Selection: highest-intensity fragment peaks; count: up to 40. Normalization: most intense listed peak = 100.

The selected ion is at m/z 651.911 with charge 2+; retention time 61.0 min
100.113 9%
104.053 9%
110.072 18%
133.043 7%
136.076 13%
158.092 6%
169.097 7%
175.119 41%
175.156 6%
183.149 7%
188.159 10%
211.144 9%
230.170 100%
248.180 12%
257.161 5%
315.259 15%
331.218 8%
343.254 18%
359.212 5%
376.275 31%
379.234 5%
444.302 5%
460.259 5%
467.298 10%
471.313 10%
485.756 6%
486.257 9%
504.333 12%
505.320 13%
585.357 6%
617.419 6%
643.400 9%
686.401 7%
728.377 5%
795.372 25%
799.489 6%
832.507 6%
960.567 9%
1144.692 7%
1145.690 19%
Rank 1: [TMT6plex]-IQNTLQK[TMT6plex]
Posterior probability: 99%
Alternatives: none
Formula: C52[13C]8H105N13[15N]2O16 | Monoisotopic mass: 1301.8073 Da | Share of listed intensity explained: 45% | Cleavages seen: 6 of 6 | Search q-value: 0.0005
Ions assigned: 230.170 intact tag, 376.275 y1, 343.254 b1, 315.259 a1, 504.333 y2, 471.313 b2, 960.567 y6, 643.400 p-NH3++, 686.401 b4, 617.419 y3, 585.357 b3, 832.507 y5, 799.489 b5

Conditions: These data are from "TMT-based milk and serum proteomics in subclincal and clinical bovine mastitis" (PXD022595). Source species: Bos taurus. Conditions of this sample: material: serum. The protein sample was treated with trypsin for digestion. Tandem mass spectra were obtained on Q Exactive.